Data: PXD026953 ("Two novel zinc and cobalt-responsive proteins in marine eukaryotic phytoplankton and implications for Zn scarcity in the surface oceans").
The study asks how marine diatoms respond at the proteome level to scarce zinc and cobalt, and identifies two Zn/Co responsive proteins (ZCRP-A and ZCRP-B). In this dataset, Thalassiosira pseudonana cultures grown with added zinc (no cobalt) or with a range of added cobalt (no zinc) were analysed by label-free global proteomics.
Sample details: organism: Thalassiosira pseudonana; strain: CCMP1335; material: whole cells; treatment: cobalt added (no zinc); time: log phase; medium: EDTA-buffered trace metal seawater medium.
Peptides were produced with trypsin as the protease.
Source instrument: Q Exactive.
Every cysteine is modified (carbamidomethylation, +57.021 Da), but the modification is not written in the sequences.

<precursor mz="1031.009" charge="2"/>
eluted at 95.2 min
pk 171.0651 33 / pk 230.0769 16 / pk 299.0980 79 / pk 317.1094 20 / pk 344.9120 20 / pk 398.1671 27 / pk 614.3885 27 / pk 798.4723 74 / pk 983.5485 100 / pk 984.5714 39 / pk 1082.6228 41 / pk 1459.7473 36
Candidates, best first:
- DNSVSVDDFVGGAPSPVSALK (0.90)
Chemical formula: C89H141N23O33
Calculated mass: 2060.0062 Da
Share of listed intensity explained: 82%
Measured neutral mass: 2060.003 Da
Order not shown by the fragments: D1-N2, V4-V6, D7-F9, G11-A13, P14-S15, P16-K21
Identified fragments: 983.5485 = y11; 299.0980 = b3-H2O; 798.4723 = y8; 1082.6228 = y12; 1459.7473 = y15; 614.3885 = y6; 398.1671 = b4-H2O; 317.1094 = b3; 230.0769 = b2